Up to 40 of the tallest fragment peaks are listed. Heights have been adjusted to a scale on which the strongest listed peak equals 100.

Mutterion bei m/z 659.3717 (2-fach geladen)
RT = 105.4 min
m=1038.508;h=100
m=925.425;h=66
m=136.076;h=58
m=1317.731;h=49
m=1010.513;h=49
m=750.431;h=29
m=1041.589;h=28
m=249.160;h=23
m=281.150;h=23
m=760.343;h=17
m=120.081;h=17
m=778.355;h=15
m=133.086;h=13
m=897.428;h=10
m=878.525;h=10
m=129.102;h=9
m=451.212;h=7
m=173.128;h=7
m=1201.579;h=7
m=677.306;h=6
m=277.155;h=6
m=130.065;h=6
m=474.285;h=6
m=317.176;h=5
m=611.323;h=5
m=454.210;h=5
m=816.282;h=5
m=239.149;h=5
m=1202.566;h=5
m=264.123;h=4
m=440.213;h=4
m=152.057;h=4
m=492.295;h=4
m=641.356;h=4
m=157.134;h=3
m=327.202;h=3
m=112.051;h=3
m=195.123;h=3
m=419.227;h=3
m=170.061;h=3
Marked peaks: 136.076 imm. Y; 1317.731 p; 750.431 y5; 1041.589 y7; 249.160 a2; 878.525 y6; 277.155 b2; 474.285 y3
Putative peptide: YLYKYLWRL
Certainty: confident
Modified residues: none
Intensity explained: 33%
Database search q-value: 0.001
Protein: Small subunit processome component 20 homolog (UTP20, O75691)
Location: 154-162
Measured neutral mass: 1316.729 Da
Probable co-eluting peptide: RMYPETFLYV [z=2] - 281.150 y2; 451.212 b3; 677.306 b5; 778.355 b6; 925.425 b7; 1038.508 b8; 1201.579 b9

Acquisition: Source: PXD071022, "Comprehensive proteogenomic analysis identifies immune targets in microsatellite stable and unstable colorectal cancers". The sample analysed here came from Homo sapiens. Sample details: material: primary tumor tissue (rectum); clinical group: rectum adenocarcinoma; extract: HLA class I peptides (W6/32 immunoprecipitation). Measurement was carried out with no protease digestion. Acquired on Orbitrap Ascend.